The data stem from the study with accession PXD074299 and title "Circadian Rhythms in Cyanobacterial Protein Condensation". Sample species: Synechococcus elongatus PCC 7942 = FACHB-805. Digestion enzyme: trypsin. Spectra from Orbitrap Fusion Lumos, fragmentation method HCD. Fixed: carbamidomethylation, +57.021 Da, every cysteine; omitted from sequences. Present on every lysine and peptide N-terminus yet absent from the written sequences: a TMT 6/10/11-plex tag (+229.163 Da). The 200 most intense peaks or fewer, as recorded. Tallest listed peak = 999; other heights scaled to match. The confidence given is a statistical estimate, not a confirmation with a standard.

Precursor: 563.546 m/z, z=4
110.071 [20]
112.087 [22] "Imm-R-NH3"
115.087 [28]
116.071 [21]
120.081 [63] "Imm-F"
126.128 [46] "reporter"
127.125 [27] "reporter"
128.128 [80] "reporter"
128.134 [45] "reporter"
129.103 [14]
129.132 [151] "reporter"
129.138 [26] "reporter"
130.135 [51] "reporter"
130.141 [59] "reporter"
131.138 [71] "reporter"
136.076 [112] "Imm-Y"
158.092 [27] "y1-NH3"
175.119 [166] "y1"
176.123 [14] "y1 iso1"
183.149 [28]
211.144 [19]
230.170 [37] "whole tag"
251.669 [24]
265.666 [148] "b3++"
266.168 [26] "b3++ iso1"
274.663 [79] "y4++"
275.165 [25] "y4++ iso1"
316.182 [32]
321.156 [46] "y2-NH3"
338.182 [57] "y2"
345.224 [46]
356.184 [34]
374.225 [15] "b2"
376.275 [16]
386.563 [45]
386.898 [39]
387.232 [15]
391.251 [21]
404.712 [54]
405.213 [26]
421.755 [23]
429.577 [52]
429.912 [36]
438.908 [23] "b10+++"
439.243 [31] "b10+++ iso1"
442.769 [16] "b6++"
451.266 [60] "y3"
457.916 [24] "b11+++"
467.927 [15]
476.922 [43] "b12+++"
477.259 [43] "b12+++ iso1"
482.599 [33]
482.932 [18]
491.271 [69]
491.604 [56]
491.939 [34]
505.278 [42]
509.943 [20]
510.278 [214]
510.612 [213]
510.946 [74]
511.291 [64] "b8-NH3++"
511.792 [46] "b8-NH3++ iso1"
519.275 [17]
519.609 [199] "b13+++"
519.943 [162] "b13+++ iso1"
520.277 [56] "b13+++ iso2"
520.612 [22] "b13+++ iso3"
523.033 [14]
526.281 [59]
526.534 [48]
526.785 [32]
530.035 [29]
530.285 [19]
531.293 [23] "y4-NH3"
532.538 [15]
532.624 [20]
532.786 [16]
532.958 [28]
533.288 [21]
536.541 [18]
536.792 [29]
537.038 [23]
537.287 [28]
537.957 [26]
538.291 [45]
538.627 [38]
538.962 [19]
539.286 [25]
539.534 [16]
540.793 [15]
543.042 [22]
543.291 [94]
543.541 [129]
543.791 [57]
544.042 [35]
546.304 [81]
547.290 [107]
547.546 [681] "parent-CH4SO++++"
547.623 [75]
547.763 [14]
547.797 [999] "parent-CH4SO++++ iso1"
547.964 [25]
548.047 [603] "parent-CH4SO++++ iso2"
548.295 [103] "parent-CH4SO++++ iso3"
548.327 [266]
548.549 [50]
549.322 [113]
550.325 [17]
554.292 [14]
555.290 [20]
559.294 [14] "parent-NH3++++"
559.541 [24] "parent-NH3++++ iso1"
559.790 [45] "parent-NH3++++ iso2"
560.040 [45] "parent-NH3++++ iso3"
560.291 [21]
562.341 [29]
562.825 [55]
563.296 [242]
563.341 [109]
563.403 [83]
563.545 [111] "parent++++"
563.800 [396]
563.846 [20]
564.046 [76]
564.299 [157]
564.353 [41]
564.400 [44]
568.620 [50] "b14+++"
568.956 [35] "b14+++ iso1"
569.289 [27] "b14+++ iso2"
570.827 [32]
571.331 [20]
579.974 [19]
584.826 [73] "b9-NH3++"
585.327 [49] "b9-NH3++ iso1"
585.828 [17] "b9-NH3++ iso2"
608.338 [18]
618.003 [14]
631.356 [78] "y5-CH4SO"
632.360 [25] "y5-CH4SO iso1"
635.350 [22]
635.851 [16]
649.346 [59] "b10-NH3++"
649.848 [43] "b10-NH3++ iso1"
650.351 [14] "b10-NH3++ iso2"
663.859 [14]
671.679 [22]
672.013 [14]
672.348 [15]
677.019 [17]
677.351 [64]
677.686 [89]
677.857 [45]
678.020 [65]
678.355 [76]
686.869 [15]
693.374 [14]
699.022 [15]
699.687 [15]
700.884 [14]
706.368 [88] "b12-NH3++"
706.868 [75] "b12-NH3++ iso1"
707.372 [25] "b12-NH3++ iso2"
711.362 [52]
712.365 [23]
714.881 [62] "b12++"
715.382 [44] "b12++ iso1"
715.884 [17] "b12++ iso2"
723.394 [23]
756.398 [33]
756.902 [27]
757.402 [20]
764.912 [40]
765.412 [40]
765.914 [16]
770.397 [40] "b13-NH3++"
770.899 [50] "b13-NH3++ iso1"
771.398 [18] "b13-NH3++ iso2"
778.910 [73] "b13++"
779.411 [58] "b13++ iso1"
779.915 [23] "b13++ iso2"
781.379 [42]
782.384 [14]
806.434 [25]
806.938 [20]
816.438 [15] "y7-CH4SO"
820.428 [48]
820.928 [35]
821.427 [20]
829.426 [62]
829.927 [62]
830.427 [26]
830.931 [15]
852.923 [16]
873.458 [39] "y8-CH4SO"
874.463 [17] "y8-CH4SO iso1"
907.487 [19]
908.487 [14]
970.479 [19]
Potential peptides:
1. SGRPTRPGFEGGQM[+15.9949]PLYR [confident]
Share of listed intensity explained: 51% | Organism: Synechococcus elongatus | Measured neutral mass: 2250.155 Da